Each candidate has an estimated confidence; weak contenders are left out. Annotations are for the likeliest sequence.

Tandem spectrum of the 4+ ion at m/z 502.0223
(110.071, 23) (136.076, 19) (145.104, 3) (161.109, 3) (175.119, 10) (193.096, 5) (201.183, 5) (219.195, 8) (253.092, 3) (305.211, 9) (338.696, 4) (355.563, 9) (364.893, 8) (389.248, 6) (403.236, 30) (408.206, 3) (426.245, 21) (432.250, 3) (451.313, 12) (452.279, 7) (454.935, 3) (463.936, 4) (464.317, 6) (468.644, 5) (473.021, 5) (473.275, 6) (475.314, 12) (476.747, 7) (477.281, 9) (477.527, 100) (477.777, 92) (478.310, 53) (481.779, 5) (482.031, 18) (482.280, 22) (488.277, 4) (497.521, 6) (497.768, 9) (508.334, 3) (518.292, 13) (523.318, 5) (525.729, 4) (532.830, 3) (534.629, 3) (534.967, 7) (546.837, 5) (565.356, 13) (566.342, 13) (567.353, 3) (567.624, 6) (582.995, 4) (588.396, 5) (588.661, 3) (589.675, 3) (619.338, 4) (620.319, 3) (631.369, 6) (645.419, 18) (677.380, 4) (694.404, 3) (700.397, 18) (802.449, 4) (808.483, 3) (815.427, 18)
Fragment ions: y_1 = 175.119, y_3 = 389.248, y_4 = 518.292, y_5 = 631.369, y_8++ = 525.729, b_1 = 452.279, b_2 = 523.318, b_3++ = 478.310, b_4++ = 546.837, b_4+++ = 364.893, b_5+++ = 403.236, y_6-H3PO4 = 700.397, y_7-H3PO4 = 815.427, y_7-H3PO4++ = 408.206, y_8-H3PO4++ = 476.747, precursor-H3PO4++++ = 477.527, precursor-H2O++++ = 497.521, precursor-NH3++++ = 497.768, internal HD = 253.092, imm H = 110.071, intact tag = 305.211, precursor-H3PO4++++ 13C = 477.777
ID: (itraq8)-FAK(itraq8)HDS(ph)LETLR, 0.99
Formula: C72[13C]14H142N23[15N]2O27P; Calculated monoisotopic mass: 2004.0655 Da; Explained intensity: 59%; Bond coverage: 9 of 10; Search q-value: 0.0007; From protein: Ubiquitin-like domain-containing protein (PTTT1_LOCUS13882, A0A8J9X1W9); Position in protein: 22-32; Measured neutral mass: 2004.060 Da

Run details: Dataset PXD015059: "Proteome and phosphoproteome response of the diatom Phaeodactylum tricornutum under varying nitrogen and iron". The sample was sourced from Phaeodactylum tricornutum. Sample conditions: material: cells. The peptides come from proteins digested with trypsin. What were the spectra measured on? LTQ Orbitrap Velos.